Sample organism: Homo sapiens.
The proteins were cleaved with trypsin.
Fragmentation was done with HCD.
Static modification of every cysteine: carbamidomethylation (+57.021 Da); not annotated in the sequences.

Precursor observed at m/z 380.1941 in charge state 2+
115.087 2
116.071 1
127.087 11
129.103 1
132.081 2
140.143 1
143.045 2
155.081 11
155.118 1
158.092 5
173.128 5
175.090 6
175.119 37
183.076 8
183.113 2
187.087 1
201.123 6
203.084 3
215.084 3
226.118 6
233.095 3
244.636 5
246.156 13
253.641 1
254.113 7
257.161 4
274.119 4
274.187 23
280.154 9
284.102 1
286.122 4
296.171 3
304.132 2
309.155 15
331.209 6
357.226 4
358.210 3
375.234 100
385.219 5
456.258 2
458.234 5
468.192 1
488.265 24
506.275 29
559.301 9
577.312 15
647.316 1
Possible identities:
1. (-17.03)-QAAMTVR (confidence 99%)
Molecular formula: C31H54N10O10S
Share of listed intensity explained: 82%
Backbone bonds with an ion: 5 of 6
Source protein: Rho guanine nucleotide exchange factor 9 (ARHGEF9, O43307)
Residues the ladder does not order: Q1-A2
Annotation:
y1 +R: 175.119
y2 +V: 274.187
y3 +T: 375.234
y4 +M: 506.275
y4^2: 253.641
y5 +A: 577.312
b2 +(-17.03)-QA: 183.076
b3 +A: 254.113
y1-17: 158.092
y2-17: 257.161
y3-18: 357.226
y3-17: 358.210
y4-18: 488.265
y4-18^2: 244.636
y5-18: 559.301
y5-18^2: 280.154
b5-18: 468.192
a2: 155.081
a3: 226.118
TV-28 internal: 173.128
AM-28 internal: 175.090
TV-18 internal: 183.113
TV internal: 201.123
AM internal: 203.084
MT-18 internal: 215.084
MT internal: 233.095
AAM internal: 274.119
AMT-18 internal: 286.122
AMT internal: 304.132